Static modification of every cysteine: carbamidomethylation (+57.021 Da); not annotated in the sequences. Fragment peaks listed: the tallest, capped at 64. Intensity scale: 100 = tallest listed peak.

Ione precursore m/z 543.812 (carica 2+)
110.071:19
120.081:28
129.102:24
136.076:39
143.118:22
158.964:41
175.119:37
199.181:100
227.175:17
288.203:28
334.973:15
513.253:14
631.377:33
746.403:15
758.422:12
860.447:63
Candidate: LINDTIELR - 99%
PTMs: none
Elemental formula: C47H83N13O16
Calculated mass: 1085.6081 Da
Intensity explained: 58%
Bonds covered: 5 of 8
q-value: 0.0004
From protein: Alpha-1-acid glycoprotein (Orm1, P02764)
Location: 74-82
Protein's organism: Rattus norvegicus
Measured neutral mass: 1085.609 Da
Matched peaks: 175.119 (y1), 288.203 (y2), 631.377 (y5), 746.403 (y6), 860.447 (y7), 227.175 (b2), 199.181 (a2)

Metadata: The sample was taken from Rattus norvegicus. Sample conditions: method: nanoLC-MS/MS, data-dependent acquisition, label-free. Digestion: trypsin.